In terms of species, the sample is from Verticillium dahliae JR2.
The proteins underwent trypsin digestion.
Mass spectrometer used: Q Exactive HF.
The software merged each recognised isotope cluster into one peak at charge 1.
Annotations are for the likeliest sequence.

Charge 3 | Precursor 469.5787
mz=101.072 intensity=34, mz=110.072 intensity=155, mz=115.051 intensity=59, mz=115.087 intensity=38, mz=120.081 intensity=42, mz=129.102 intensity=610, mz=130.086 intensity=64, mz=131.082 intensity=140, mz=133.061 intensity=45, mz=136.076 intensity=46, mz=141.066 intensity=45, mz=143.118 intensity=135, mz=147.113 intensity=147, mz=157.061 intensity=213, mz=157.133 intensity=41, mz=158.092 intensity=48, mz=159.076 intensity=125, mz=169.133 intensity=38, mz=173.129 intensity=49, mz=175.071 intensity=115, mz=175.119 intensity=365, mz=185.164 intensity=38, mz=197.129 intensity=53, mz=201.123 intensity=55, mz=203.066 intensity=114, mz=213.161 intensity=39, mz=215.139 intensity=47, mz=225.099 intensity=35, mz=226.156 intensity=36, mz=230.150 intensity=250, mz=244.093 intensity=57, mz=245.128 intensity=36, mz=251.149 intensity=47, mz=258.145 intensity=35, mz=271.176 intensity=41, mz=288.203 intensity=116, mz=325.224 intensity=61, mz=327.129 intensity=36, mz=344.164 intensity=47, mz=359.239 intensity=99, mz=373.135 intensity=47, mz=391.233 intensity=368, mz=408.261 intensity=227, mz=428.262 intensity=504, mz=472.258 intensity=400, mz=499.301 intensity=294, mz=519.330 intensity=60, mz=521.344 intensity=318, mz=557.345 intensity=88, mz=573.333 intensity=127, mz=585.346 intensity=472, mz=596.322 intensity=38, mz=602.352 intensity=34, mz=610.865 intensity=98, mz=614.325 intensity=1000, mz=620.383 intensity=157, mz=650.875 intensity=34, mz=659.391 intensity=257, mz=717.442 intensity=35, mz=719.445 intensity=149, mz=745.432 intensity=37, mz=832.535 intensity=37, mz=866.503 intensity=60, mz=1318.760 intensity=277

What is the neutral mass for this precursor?
M = (m/z − 1.00728) × 3 = 1405.714 Da.

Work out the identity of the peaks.
y1 +K = 147.113; y3 +PF = 391.233; y4 +K = 519.330; y5 +T = 620.383; y6 +V = 719.445; y7 +L = 832.535; b2 +SD = 203.066; y1-H2O = 129.102; y1-NH3 = 130.086; y7-NH3(2+) = 408.261; a2 = 175.071; Imm-Q = 101.072; Imm-F = 120.081

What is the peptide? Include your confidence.
SDDQELVTKPFK
Confidence in the match: 0.99
Alternatives: n/a

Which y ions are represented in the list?
y1, y3, y4, y5, y6 and y7.